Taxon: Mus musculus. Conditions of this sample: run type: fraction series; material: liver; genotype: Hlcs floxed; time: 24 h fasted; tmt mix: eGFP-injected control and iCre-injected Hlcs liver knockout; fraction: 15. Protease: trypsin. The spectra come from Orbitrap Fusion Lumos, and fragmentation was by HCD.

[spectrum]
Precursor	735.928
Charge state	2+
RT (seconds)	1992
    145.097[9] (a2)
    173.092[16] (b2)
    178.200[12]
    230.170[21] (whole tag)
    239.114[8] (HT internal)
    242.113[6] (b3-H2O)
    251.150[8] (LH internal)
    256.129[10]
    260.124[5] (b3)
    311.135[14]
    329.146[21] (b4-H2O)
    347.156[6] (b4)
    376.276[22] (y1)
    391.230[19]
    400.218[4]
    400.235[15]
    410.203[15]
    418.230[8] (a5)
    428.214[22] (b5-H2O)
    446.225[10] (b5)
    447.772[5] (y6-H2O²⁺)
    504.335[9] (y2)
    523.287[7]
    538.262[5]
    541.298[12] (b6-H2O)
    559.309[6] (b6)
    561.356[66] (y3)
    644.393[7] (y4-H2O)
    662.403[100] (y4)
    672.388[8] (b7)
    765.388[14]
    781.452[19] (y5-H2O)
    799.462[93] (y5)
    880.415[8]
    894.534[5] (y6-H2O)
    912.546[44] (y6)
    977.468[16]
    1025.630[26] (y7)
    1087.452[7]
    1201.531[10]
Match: TASSVLLHTGQK(+229.16) (confidence 99%)
Monoisotopic mass: 1469.8405 Da
Share of listed intensity explained: 78%
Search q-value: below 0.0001
Precursor neutral mass: 1469.841 Da